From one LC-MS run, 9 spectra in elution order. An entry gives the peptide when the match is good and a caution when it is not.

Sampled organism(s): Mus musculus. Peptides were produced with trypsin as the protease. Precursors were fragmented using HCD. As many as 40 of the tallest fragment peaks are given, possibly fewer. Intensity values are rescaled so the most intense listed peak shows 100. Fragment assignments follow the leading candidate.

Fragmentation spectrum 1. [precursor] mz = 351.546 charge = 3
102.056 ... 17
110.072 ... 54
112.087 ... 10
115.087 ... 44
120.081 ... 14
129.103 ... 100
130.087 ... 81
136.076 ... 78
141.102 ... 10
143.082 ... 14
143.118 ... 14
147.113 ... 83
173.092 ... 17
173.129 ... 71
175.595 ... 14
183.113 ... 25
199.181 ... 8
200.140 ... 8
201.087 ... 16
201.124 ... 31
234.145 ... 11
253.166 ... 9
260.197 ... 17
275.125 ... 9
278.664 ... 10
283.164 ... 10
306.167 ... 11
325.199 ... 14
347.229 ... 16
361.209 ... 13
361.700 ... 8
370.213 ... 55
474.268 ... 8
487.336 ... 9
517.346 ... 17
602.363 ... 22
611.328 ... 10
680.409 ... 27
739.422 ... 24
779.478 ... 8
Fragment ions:
129.103,y1-H2O
147.113,y1
130.087,y1-NH3
173.129,a2
370.213,y6^2
110.072,immonium H
201.124,b2
183.113,b2-H2O
739.422,y6
602.363,y5
260.197,y2
361.209,y6-H2O^2
112.087,immonium R-NH3
487.336,y4
361.700,b6^2
Top candidate: LSIHDRALK
Probability correct: 99%
Modified residues: none
Calculated monoisotopic mass: 1051.6138 Da
Neutral mass: 1051.616 Da

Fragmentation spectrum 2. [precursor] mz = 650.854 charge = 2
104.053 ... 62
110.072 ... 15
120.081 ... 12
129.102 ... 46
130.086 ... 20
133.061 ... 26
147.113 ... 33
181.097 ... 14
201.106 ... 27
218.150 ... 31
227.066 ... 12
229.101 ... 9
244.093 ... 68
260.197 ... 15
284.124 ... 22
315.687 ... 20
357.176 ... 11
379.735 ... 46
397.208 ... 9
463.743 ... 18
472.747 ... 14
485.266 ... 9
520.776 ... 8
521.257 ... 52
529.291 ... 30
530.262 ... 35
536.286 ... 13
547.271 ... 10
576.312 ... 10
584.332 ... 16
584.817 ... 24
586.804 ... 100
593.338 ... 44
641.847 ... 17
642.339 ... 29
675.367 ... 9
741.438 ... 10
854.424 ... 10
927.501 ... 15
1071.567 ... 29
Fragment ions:
244.093,b2
521.257,b9^2
379.735,y6^2
129.102,y1-H2O
593.338,y10^2
147.113,y1
642.339,prec-NH3^2
130.086,y1-NH3
463.743,b8^2
641.847,prec-H2O^2
584.332,y10-H2O^2
260.197,y2
927.501,y8-NH3
227.066,b2-NH3
357.176,b3
741.438,y6-NH3
Top candidate: DQLADARRDLK
Probability correct: 99%
Modified residues: none
Calculated monoisotopic mass: 1299.6895 Da
Neutral mass: 1299.693 Da

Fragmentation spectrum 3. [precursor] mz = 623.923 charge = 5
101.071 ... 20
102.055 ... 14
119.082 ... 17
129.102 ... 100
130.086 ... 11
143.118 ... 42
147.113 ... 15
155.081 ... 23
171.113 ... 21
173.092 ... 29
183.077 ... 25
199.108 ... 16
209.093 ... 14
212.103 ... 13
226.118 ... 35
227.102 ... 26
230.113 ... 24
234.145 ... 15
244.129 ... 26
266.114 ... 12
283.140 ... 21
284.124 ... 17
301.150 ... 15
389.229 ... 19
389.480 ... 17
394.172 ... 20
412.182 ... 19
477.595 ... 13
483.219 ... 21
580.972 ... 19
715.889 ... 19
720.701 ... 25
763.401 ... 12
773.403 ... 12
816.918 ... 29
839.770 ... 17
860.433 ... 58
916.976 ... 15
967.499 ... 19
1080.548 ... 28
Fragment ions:
129.102,y1-H2O
860.433,y16^2
143.118,internal AV-CO
816.918,y15^2
173.092,a2
1080.548,y20^2
227.102,internal PE
244.129,internal DK
720.701,y20^3
183.077,b2-H2O
230.113,internal TQ
283.140,internal ATQ-H2O
483.219,b5-H2O
171.113,internal AV
101.071,immonium Q
967.499,y18^2
412.182,b4-H2O
715.889,y13^2
284.124,b3-H2O
199.108,internal PE-CO
916.976,y17^2
147.113,y1
301.150,internal ATQ
234.145,y2
102.055,a1
209.093,internal PE-H2O
212.103,internal TQ-H2O
477.595,y13^3
763.401,y21^3
773.403,y14^2
130.086,y1-NH3
Top candidate: EATQAVLDKPETLSSDASTREKPARAESK
Probability correct: 90%
Modified residues: none
Calculated monoisotopic mass: 3114.5793 Da
Neutral mass: 3114.579 Da

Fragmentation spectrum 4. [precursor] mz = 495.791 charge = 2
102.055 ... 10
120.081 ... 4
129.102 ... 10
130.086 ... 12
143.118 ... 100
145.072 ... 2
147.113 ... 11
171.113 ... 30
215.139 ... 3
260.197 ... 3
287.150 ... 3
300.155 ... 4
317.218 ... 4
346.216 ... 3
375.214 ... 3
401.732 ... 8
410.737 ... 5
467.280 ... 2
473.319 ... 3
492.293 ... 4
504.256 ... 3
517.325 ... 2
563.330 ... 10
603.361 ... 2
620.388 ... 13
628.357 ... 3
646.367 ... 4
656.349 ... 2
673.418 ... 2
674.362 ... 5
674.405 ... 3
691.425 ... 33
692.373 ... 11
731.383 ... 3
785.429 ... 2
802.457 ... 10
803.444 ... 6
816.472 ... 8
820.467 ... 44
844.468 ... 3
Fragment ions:
143.118,a2
820.467,y7
691.425,y6
171.113,b2
620.388,y5
130.086,y1-NH3
147.113,y1
102.055,immonium E
802.457,y7-H2O
129.102,y1-H2O
401.732,y7-H2O^2
816.472,a8
803.444,y7-NH3
410.737,y7^2
674.362,b6
120.081,immonium F
317.218,y3
300.155,b3
646.367,a6
346.216,y6^2
731.383,b7
473.319,y4
504.256,internal EAFR
260.197,y2
674.405,y6-NH3
844.468,b8
375.214,internal AFR
603.361,y5-NH3
467.280,y8^2
656.349,b6-H2O
Top candidate: GLEAFRGLK
Probability correct: 99%
Modified residues: none
Calculated monoisotopic mass: 989.5658 Da
Neutral mass: 989.567 Da

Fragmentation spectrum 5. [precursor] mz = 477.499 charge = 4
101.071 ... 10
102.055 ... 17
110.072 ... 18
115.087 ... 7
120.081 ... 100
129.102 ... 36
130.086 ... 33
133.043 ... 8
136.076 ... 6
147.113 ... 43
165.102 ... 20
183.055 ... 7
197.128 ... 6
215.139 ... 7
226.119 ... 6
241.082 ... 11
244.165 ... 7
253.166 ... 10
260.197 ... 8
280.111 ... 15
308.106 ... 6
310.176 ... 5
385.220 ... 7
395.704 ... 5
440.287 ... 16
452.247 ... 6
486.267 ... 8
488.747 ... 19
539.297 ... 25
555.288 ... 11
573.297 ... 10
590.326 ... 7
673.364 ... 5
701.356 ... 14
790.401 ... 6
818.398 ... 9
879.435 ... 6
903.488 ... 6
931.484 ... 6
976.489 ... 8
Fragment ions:
120.081,immonium F
147.113,y1
129.102,y1-H2O
130.086,y1-NH3
539.297,y9^2
102.055,immonium E
701.356,b6
555.288,b5-H2O
253.166,b2-NH3
101.071,immonium Q
573.297,b5
133.043,immonium C(cam)
260.197,y2
486.267,b4
385.220,b3
673.364,a6
Top candidate: IRDTSQEPC(cam)GRLSFLK
Probability correct: 90%
Modified residues: carbamidomethylation on C9
Calculated monoisotopic mass: 1905.9731 Da
Neutral mass: 1905.967 Da

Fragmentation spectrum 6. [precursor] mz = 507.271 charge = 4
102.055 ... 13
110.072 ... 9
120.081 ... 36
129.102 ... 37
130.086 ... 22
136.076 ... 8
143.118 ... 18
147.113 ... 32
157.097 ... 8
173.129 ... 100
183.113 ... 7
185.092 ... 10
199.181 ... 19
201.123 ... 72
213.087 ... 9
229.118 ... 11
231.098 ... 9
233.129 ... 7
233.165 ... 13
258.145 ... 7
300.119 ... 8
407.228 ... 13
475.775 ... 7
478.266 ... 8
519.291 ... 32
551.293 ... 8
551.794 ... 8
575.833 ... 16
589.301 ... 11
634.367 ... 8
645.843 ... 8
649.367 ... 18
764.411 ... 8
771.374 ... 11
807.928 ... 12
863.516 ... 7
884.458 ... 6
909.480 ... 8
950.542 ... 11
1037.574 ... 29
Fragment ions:
173.129,a2
201.123,b2
129.102,y1-H2O
120.081,immonium F
519.291,y9^2
147.113,y1
1037.574,y9
130.086,y1-NH3
649.367,y11^2
575.833,y10^2
102.055,immonium E
807.928,y14^2
950.542,y8
185.092,internal PS
231.098,internal TE
213.087,internal TE-H2O
136.076,immonium Y
478.266,y4
634.367,y5
157.097,internal PS-CO
764.411,y13^2
183.113,b2-H2O
475.775,y8^2
863.516,y7
Top candidate: SLNPSTEFISSTKRPYAK
Probability correct: 99%
Modified residues: none
Calculated monoisotopic mass: 2025.0531 Da
Neutral mass: 2025.055 Da

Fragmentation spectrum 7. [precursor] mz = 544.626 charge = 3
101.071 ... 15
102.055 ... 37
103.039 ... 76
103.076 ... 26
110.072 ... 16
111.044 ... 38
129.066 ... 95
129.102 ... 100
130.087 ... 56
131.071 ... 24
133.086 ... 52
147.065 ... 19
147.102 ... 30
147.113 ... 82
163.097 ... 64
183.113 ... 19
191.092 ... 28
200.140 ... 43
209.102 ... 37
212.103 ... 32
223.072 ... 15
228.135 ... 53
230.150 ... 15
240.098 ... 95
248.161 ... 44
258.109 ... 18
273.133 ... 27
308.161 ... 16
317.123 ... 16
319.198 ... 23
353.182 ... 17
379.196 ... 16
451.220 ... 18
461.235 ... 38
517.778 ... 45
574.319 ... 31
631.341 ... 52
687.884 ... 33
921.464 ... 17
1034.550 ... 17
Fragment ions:
129.102,y1-H2O
240.098,b2-H2O
147.113,y1
130.087,y1-NH3
228.135,internal LN
631.341,y11^2
517.778,y9^2
248.161,y2
200.140,internal LN-CO
461.235,y8^2
102.055,a1
687.884,y12^2
574.319,y10^2
319.198,y3
258.109,b2
353.182,b3-H2O
1034.550,y9
921.464,y8
101.071,immonium Q
230.150,y2-H2O
Top candidate: EQLNLLSRTEEATK
Probability correct: 99%
Modified residues: none
Calculated monoisotopic mass: 1630.8526 Da
Neutral mass: 1630.856 Da

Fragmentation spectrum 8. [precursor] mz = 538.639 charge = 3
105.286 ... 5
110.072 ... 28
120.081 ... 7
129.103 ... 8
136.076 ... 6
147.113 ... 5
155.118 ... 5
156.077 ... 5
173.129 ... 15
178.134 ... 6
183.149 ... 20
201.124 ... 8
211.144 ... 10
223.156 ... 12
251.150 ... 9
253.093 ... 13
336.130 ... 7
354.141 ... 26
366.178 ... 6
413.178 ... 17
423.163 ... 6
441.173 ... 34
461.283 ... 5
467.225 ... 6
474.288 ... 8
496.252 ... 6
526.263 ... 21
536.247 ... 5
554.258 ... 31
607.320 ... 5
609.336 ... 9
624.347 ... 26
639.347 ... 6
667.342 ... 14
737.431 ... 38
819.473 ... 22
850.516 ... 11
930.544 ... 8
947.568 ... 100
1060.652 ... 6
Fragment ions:
947.568,b9
554.258,y4
667.342,y5
930.544,b9-NH3
129.103,y1-H2O
474.288,b9^2
120.081,immonium F
1060.652,b10
136.076,immonium Y
536.247,y4-H2O
147.113,y1
Top candidate: IYGLTKATVIEMFK
Probability correct: 60%
Neutral mass: 1612.895 Da

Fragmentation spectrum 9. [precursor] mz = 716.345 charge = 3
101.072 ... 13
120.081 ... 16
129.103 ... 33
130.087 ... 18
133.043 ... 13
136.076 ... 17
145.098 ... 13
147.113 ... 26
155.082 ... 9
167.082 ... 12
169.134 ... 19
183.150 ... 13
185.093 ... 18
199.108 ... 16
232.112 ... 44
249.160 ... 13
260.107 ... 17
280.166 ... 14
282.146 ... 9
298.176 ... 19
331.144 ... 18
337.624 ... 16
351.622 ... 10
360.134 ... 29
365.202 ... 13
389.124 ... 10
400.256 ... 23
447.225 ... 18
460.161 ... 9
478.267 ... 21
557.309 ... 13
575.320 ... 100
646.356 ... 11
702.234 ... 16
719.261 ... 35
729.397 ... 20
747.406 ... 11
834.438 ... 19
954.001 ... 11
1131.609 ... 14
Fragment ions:
575.320,y5
232.112,a2
719.261,b6
129.103,y1-H2O
147.113,y1
478.267,y4
729.397,y7-H2O
834.438,y8
298.176,internal PVT
185.093,internal PS
331.144,b3
130.087,y1-NH3
260.107,b2
702.234,b6-NH3
120.081,immonium F
199.108,internal TP
1131.609,y11
280.166,internal PVT-H2O
557.309,y5-H2O
365.202,y7-H2O^2
133.043,a1
167.082,internal PS-H2O
646.356,y6
747.406,y7
389.124,internal C(cam)NN
282.146,internal PPS
460.161,internal AC(cam)NN
Top candidate: C(cam)VAC(cam)NNPVTPSLSTAPPSFK
Probability correct: 99%
Modified residues: carbamidomethylation on C1 and carbamidomethylation on C4
Calculated monoisotopic mass: 2146.0187 Da
Neutral mass: 2146.013 Da